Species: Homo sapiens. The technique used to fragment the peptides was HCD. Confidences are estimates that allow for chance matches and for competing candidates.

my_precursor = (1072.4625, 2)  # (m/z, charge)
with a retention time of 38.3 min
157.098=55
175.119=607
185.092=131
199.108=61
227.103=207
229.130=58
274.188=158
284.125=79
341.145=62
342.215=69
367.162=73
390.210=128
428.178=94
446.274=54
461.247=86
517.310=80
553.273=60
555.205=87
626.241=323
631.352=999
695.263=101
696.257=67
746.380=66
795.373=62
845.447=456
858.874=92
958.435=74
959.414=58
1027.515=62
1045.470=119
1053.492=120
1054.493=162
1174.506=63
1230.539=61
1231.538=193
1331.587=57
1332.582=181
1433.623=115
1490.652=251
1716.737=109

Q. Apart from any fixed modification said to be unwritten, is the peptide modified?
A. Yes, it carries deamidation on Q12.

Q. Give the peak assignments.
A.
- y1 +R, 175.119
- y3 +SQ, 390.210
- y4 +Y, 553.273
- y6 +NQ, 795.373
- y7 +Y, 958.435
- y8 +S, 1045.470
- y9 +Q[Deamidated], 1174.506
- y10 +G, 1231.538
- y11 +T, 1332.582
- y12 +T, 1433.623
- y13 +G, 1490.652
- y15 +PE, 1716.737
- y15 2+, 858.874
- b4, 341.145
- b5 +S, 428.178
- int(GEP), 284.125

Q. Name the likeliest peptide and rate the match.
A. GGEPSPEGTTGQ[Deamidated]SYNQYSQR
Assignment confidence: 0.99

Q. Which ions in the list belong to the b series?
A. b4 and b5.

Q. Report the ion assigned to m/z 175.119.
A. m/z 175.119 = y1; the last residue (R), charge 1+.